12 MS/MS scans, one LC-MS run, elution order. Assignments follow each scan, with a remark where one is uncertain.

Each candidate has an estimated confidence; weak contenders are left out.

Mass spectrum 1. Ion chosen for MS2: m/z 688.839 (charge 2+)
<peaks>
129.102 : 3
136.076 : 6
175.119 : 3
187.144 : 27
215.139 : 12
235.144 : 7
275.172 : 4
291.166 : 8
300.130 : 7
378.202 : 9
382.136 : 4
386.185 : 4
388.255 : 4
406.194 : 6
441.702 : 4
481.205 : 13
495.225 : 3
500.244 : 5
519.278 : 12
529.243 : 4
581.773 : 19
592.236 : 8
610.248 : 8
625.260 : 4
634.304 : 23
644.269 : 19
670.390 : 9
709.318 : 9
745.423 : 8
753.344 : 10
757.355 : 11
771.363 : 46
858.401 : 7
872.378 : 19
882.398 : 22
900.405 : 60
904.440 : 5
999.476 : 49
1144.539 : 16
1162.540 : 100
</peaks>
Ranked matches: no confident match

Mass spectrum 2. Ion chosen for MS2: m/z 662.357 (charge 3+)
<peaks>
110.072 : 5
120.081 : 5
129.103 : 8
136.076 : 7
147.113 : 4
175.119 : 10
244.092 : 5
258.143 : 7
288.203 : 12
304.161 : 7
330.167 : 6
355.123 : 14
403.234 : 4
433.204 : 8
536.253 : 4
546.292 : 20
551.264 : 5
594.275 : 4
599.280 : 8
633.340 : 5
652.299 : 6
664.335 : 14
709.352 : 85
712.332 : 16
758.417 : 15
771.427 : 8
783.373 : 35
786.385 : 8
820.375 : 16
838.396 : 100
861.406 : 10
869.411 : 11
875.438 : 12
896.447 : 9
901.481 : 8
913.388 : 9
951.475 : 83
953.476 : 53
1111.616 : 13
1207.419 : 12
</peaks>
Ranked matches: unknown
A peptide near this m/z would explain some peaks: EDQLEYLEER, charge 2, m/z 662.31; its peaks: y1 175.119, y2 304.161, y3 433.204, y4 546.292, y5 709.352, y6 838.396, y7 951.475

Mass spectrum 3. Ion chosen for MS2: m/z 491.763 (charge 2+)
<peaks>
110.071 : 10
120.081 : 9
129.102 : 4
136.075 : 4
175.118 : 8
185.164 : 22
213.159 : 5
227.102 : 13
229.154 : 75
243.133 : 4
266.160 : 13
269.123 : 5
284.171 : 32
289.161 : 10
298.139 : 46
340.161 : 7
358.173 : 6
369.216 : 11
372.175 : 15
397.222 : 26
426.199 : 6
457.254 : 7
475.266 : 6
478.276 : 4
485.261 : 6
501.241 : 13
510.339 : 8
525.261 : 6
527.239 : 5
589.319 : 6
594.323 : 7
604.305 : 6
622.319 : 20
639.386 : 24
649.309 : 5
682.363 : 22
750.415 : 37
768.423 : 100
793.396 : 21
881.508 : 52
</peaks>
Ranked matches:
1. SAAGAPEAVPL, weak, 60%
2. another sequence or form, weak, 40%
Peak labels:
y2: 229.154
b5-H2O: 340.161
b5: 358.173
b4-H2O: 269.123

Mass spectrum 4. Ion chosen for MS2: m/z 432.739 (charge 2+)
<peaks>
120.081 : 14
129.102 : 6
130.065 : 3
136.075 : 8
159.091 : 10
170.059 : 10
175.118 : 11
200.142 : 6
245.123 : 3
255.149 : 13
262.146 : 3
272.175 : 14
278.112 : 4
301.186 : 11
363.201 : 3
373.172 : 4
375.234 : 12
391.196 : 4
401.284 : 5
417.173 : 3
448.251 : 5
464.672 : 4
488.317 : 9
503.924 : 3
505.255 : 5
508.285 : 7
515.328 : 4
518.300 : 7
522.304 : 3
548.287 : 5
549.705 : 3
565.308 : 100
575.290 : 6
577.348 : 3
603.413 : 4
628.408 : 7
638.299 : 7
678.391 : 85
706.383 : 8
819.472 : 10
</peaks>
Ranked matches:
1. WLGGYLR, moderate, 80%
2. another sequence or form, very weak, 20%
Peak labels:
y5: 565.308
y6: 678.391
a2: 272.175
y1: 175.118
W immonium: 159.091
Y immonium: 136.075
y4: 508.285
y5-NH3: 548.287
internal-LGGY: 391.196
internal-GGY: 278.112

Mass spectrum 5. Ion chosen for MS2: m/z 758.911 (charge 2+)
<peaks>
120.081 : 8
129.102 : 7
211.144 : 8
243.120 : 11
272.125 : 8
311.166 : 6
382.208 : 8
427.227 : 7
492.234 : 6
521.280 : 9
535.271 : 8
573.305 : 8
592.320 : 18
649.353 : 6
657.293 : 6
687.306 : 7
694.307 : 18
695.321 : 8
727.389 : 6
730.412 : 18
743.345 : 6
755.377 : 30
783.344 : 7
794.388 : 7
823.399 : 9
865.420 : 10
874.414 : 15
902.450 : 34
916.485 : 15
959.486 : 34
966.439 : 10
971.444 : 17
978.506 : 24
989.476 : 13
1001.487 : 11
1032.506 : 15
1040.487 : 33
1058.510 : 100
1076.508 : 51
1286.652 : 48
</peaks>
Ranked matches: unidentified

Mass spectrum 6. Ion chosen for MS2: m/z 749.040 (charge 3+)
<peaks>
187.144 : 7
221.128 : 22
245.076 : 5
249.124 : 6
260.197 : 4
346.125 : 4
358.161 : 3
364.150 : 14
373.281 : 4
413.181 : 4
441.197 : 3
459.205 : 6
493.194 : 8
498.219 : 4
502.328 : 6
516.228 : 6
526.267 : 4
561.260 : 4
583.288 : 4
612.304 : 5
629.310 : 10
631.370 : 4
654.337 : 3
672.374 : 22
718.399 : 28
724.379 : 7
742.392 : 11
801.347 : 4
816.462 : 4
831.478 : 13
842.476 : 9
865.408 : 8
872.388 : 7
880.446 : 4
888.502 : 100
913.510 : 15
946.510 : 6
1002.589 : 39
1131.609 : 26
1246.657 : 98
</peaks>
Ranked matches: not identified

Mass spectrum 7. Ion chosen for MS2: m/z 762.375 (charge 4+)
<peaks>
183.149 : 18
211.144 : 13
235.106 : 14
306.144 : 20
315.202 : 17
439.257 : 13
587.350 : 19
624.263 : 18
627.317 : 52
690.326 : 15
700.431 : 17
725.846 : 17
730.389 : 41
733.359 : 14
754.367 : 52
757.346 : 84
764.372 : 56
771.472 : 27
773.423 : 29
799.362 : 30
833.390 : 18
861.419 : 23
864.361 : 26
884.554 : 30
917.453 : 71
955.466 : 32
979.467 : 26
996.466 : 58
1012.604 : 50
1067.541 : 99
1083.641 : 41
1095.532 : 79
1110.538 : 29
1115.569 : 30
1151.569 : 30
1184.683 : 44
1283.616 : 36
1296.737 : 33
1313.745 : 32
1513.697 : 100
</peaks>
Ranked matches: unknown

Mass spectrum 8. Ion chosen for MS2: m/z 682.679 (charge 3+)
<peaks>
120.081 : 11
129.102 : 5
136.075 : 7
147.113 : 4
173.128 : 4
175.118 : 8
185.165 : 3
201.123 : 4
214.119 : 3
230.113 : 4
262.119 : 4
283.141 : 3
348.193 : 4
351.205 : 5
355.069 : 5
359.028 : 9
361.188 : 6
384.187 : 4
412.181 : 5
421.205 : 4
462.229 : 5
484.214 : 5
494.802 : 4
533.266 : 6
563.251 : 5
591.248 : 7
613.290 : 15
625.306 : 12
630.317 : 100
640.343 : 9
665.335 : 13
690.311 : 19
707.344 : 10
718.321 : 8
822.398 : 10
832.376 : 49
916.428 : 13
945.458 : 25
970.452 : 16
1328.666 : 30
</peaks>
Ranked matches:
1. SNGGIVNVFNVLSDPANNSK, strong, 90%
Peak labels:
y6: 630.317
y8: 832.376
y9: 945.458
y6-NH3: 613.290
F immonium: 120.081
y5: 533.266
internal-NVF: 361.188
internal-PANNS: 484.214
y4: 462.229
y1-H2O: 129.102
b5-NH3: 412.181
internal-LS: 201.123
internal-LS-CO: 173.128
internal-FN: 262.119
y1: 147.113
internal-VN: 214.119
internal-PAN: 283.141

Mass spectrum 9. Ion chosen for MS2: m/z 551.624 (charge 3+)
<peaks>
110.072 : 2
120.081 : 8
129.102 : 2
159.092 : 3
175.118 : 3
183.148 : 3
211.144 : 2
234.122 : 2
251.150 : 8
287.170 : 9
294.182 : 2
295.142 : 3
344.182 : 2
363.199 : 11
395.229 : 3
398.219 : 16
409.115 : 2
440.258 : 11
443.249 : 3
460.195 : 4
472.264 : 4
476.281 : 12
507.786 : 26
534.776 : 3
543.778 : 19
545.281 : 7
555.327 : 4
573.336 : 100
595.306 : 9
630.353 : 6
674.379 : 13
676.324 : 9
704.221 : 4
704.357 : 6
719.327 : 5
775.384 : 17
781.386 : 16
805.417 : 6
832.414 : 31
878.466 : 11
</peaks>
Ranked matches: no reliable match

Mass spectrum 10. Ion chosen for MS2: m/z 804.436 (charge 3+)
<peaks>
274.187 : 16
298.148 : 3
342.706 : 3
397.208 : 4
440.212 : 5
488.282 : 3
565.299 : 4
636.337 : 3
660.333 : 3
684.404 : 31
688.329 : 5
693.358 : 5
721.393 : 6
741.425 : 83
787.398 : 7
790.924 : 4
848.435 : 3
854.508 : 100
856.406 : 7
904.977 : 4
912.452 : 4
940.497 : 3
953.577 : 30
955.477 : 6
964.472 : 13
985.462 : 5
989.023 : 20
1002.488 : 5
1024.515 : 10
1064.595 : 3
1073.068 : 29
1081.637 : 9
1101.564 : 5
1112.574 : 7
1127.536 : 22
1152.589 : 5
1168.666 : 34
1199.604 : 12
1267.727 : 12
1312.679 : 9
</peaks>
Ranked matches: unassigned

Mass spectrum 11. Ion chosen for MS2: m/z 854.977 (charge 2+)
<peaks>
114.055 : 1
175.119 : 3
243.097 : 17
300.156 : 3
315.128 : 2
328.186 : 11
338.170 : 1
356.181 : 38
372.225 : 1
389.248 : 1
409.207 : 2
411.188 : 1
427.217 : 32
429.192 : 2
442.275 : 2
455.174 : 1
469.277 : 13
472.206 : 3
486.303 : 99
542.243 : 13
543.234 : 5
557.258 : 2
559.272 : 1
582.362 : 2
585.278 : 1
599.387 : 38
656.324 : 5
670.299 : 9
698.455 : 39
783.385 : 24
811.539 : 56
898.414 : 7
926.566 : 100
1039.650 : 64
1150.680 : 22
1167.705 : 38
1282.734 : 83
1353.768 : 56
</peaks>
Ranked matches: not identified

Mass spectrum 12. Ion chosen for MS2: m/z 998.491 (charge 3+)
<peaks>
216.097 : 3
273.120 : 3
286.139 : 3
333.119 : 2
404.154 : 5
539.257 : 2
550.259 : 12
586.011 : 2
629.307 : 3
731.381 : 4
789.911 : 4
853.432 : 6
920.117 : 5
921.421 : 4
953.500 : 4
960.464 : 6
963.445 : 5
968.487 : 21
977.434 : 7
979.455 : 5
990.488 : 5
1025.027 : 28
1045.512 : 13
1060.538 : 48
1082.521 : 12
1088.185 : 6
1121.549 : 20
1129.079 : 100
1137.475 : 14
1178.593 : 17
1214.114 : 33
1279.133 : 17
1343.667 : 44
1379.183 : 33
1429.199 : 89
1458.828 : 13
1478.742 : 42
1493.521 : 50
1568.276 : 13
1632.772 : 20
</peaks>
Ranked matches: unidentified

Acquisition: organism=Polytomella sp. SAG 198.80. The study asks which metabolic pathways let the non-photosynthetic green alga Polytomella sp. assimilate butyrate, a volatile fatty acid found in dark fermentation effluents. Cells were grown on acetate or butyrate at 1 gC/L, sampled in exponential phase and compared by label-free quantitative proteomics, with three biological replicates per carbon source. Sample details: strain: SAG 198.80; material: cells; medium: HBP medium with butyrate (1 gC/L); time: exponential growth phase. Cleavage enzyme: trypsin. Measurements were performed with Q Exactive HF as the instrument.